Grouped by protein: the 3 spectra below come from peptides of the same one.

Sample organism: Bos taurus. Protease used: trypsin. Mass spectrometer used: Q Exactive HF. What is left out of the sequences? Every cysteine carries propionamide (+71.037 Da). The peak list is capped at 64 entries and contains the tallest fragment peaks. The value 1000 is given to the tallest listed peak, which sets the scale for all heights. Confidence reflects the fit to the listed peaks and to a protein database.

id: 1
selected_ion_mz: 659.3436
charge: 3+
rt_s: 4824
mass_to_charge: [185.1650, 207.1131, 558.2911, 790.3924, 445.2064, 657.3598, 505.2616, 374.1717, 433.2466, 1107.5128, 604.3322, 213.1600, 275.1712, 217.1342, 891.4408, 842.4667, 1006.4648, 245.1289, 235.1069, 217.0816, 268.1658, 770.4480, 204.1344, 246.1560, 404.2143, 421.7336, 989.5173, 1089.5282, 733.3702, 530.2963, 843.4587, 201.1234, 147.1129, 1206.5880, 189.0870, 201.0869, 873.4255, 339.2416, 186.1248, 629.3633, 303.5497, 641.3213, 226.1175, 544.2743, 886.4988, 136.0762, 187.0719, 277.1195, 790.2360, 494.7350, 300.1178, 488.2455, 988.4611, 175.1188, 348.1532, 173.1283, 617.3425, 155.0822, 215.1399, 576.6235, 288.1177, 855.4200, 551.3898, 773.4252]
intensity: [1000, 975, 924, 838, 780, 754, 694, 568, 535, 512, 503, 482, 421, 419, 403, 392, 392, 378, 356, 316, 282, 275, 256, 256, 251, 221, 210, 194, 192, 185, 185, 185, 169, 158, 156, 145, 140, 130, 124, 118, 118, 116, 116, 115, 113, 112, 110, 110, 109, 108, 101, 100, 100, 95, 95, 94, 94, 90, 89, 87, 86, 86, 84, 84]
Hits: {"VLPFEALVTDTGEVTEAGK": 0.99}
Fragment matches: y1+ +K 147.11; y2+ +G 204.13; y3+ +A 275.17; y4+ +E 404.21; y5+ +T 505.26; y6+ +V 604.33; y7+ +E 733.37; y8+ +G 790.39; y9+ +T 891.44; y10+ +D 1006.46; y11+ +T 1107.51; y12+ +V 1206.59; b2+ +VL 213.16; b6+ 657.36; b7+ +L 770.45; y2-H2O+ 186.12; y9-H2O+ 873.43; y10-H2O+ 988.46; y10-H2O++ 494.74; a2+ 185.17; a6+ 629.36; internal VT-CO 173.13; internal GE 187.07; internal TD-CO 189.09; internal EA 201.09; internal VT 201.12; internal TD 217.08; internal PF-CO 217.13; internal PF 245.13; internal FE 277.12; internal TGE 288.12; internal FEA 348.15; internal PFE 374.17; internal PFEA 445.21; internal PFEAL 558.29

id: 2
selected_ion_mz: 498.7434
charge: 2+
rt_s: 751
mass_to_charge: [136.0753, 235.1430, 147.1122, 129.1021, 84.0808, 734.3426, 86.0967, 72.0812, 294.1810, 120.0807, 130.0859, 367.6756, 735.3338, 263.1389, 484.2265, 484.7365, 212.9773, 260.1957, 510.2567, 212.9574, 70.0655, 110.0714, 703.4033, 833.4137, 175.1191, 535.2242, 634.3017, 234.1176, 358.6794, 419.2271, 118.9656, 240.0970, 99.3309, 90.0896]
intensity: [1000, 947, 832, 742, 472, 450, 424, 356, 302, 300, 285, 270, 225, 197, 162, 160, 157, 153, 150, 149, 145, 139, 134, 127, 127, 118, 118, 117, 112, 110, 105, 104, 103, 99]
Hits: {"YVSHSEFK": 0.99}
Fragment matches: y1+ +K 147.11; y2+ +F 294.18; y4+ +SE 510.26; y6+ +SH 734.34; y6++ 367.68; y7+ +V 833.41; b2+ +YV 263.14; y1-H2O+ 129.10; y1-NH3+ 130.09; a2+ 235.14; Imm-V 72.08; Imm-K-NH3 84.08; Imm-H 110.07; Imm-F 120.08; Imm-Y 136.08

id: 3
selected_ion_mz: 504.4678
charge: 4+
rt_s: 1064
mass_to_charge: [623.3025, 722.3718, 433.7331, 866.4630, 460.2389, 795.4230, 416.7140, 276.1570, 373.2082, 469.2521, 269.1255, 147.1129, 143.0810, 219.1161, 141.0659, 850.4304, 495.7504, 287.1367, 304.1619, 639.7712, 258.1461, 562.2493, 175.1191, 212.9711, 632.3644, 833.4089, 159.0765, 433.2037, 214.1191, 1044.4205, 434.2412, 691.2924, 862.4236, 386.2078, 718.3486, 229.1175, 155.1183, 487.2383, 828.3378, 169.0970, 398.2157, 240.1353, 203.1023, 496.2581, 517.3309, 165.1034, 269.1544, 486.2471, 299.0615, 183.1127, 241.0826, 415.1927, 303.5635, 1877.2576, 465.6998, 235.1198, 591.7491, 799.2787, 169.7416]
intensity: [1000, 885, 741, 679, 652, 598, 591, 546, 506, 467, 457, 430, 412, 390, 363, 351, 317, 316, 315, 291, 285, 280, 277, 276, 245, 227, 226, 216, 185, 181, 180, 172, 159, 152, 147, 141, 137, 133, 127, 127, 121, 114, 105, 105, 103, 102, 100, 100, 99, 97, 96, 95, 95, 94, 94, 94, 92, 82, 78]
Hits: {"M[Oxidation]VLTEM[Oxidation]PHHSEEEEER": 0.99}
Fragment matches: y1+ +R 175.12; y2+ +E 304.16; y3+ +E 433.20; y4+ +E 562.25; y5+ +E 691.29; y8+ +HSE 1044.42; y10++ +PH 639.77; y13++ +TEM[Oxidation] 828.34; y2-NH3+ 287.14; y3-H2O+ 415.19; b2-CH4SO+ 183.11; a2+ 219.12
Looks chimeric with: GTQVYSPEK/2 at m/z 504.75, with y1+ 147.11; b2+ 159.08; y2+ 276.16; y3+ 373.21; y4+ 460.24; y5+ 623.30; y6+ 722.37; y7+ 850.43

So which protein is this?
Stalled ribosome sensor GCN1 (GCN1, A0A3Q1N191).